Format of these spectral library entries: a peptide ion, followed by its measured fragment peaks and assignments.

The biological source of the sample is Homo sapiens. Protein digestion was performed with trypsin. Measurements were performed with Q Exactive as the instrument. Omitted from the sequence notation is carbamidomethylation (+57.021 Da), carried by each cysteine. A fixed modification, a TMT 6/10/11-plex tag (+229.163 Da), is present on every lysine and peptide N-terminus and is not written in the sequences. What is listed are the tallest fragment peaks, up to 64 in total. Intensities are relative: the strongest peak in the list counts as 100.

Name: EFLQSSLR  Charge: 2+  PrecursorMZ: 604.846
    100.09;3
    101.07;8 (imm. Q)
    104.05;3
    110.07;76
    111.07;4
    112.09;5 (imm. R-NH3)
    116.07;3
    120.08;18 (imm. F)
    132.14;5
    136.08;6
    156.11;4
    156.12;6
    158.09;7 (y1-NH3)
    162.72;3
    173.13;5
    173.15;7
    175.12;22 (y1)
    176.16;5
    178.25;17
    181.03;3
    181.06;3
    186.15;8
    188.16;8
    201.09;5
    219.86;3
    230.17;100 (whole tag)
    233.16;3
    248.18;63
    252.90;3
    258.34;3
    261.60;4
    271.18;4 (y2-NH3)
    273.21;4
    308.73;4
    315.26;5
    331.22;7 (a1)
    343.25;13
    359.21;18 (b1)
    376.28;19
    400.28;4
    413.80;5
    433.29;3
    444.29;3
    447.31;5
    477.33;4
    478.28;7 (a2)
    506.28;20 (b2)
    516.26;11
    559.93;4
    560.40;5
    587.33;7
    590.33;5 (y5)
    591.37;4 (a3)
    615.33;7
    616.35;5
    619.37;17 (b3)
    636.39;5
    719.42;4
    728.42;6
    747.42;9 (b4)
    841.50;9
    850.48;6 (y7)
    1050.56;14
    1053.57;12
Match confidence: highly likely

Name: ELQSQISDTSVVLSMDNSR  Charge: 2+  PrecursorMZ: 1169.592
    158.09;9 (y1-NH3)
    175.12;23 (y1)
    176.15;6
    178.25;7
    186.15;5
    188.16;6
    191.08;4
    201.12;4 (IS internal)
    202.08;5 (NS internal)
    216.10;9 (QS internal)
    230.17;68 (whole tag)
    242.15;8 (LQ internal)
    245.12;7 (y2-NH3)
    247.07;7 (MD internal)
    262.15;9 (y2)
    270.14;5 (TSV-H2O internal)
    286.10;6
    288.16;6 (TSV internal)
    312.15;4
    327.13;4
    331.22;42 (a1)
    334.09;4
    341.14;4
    355.13;6
    358.21;4
    359.17;13 (y3-NH3)
    359.21;100 (b1)
    373.14;4
    376.19;71 (y3)
    444.30;18 (a2)
    456.18;4
    472.20;7
    472.30;36 (b2)
    474.20;6 (y4-NH3)
    489.32;10
    490.21;4
    572.36;16 (a3)
    600.36;47 (b3)
    659.39;10 (a4)
    669.38;6 (b4-H2O)
    686.39;4
    687.39;25 (b4)
    704.42;14
    709.29;11 (y6)
    769.44;5
    787.45;20 (a5)
    797.44;11 (b5-H2O)
    815.45;42 (b5)
    822.38;11 (y7)
    900.53;4 (a6)
    921.44;10 (y8)
    928.53;17 (b6)
    1015.56;9 (b7)
    1020.51;5 (y9)
    1107.55;7 (y10)
    1130.59;12 (b8)
    1164.57;7
    1208.60;33 (y11)
    1231.63;4 (b9)
    1300.66;6 (b10-H2O)
    1318.67;6 (b10)
    1323.62;5 (y12)
    1410.66;6 (y13)
    1523.72;4
Match confidence: almost certain

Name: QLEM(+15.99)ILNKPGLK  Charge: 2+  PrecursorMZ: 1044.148
    110.07;15
    136.06;3
    173.14;6
    175.14;4
    188.15;11
    230.17;97 (whole tag)
    230.19;6
    247.20;4
    248.18;13
    261.15;3
    330.23;12 (a1)
    358.23;33 (b1)
    376.27;23 (y1)
    443.32;3 (a2)
    471.31;16 (b2)
    483.10;3
    489.36;4 (y2)
    546.38;4 (y3)
    558.00;3
    563.56;3
    572.36;5 (a3)
    600.35;23 (b3)
    643.43;58 (y4)
    683.39;14 (b4-CH4SO)
    691.44;6
    742.46;4
    747.39;5 (b4)
    763.47;4
    768.47;4
    796.47;7 (b5-CH4SO)
    834.03;4
    861.46;3
    1000.69;5 (y5)
    1004.12;4
    1023.62;5
    1037.12;4
    1115.75;4
    1228.82;11
    1381.87;6
    1424.93;5
    1667.06;5
    1866.15;13
    1867.13;13
    1870.15;5
    2024.30;100
Match confidence: almost certain